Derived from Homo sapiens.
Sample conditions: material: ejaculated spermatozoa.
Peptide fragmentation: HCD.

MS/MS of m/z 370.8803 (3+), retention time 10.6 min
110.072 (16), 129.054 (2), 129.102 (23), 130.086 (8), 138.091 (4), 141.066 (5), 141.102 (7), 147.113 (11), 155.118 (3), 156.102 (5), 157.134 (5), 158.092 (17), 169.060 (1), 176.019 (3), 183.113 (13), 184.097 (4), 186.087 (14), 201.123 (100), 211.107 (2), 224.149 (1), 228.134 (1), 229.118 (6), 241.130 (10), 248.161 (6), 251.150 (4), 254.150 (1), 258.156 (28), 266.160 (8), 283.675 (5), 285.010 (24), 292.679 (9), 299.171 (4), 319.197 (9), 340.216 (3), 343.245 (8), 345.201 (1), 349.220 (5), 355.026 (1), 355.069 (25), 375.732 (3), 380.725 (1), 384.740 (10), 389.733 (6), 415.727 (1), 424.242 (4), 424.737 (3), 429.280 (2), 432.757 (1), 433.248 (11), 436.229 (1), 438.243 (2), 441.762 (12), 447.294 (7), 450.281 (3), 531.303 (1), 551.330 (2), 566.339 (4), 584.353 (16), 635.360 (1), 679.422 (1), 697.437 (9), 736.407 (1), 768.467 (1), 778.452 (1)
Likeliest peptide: DLNALHKATK
Assignment confidence: near certain
Mods: none; Theoretical neutral mass: 1109.6193 Da; Bond coverage: 8 of 9; Measured neutral mass: 1109.619 Da
Identified fragments:
ion	m/z
y1	147.11
y2	248.16
y3	319.20
y4	447.29
y4^2	224.15
y5	584.35
y5^2	292.68
y6	697.44
y6^2	349.22
y7	768.47
y7^2	384.74
y8^2	441.76
b2	229.12
y1-18	129.10
y1-17	130.09
y4-18	429.28
y5-18	566.34
y5-18^2	283.68
y6-18	679.42
y6-18^2	340.22
y7-18^2	375.73
y8-18^2	432.76
y8-17^2	433.25
b2-18	211.11
a2	201.12
internal-NA-28	158.09
internal-NA	186.09
internal-LN	228.13
internal-LH	251.15
internal-HK	266.16
internal-LNA	299.17
internal-NALH	436.23
internal-HKAT	438.24
internal-ALHK	450.28
immonium H	110.07